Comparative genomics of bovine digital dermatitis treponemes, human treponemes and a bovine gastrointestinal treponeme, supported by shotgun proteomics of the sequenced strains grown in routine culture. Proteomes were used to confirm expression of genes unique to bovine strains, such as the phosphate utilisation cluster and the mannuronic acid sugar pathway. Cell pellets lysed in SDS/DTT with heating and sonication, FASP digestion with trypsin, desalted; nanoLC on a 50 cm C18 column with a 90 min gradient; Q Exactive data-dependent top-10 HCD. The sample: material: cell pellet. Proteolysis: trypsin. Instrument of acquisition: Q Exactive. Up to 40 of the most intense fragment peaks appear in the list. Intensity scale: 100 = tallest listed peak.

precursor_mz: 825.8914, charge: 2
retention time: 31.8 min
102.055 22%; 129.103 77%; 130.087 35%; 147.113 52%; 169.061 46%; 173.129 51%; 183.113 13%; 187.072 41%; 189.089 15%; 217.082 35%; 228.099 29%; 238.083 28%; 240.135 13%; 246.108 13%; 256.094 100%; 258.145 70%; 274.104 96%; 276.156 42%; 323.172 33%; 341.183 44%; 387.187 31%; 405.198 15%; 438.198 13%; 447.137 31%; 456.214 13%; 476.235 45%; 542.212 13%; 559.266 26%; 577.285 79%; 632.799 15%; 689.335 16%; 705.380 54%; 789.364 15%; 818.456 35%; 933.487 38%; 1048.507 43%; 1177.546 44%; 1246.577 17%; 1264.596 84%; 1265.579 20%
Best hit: EGSLSEDDLKTAEEK 99%
Elemental formula: C67H111N17O31; Calculated mass: 1649.7632 Da; Precursor error: +3.1 ppm; Cleavages seen: 13 of 14; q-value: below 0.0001; Protein match: Ribosome-recycling factor (frr, A0A0B7GRI9); Protein positions: 144-158; Residues the ladder does not order: E1-G2
Ion assignments:
- y1, 147.113
- y2, 276.156
- y3, 405.198
- y4, 476.235
- y5, 577.285
- y6, 705.380
- y7, 818.456
- y8, 933.487
- y9, 1048.507
- y10, 1177.546
- y11, 1264.596
- y11++, 632.799
- y12++, 689.335
- b2, 187.072
- b3, 274.104
- b4, 387.187
- b12, 1246.577
- y1-H2O, 129.103
- y1-NH3, 130.087
- y2-H2O, 258.145
- y5-H2O, 559.266
- b2-H2O, 169.061
- b3-H2O, 256.094
- b5-H2O, 456.214
- a1, 102.055
- a3, 246.108
- int. SE-CO, 189.089
- int. SE, 217.082
- int. SEDD, 447.137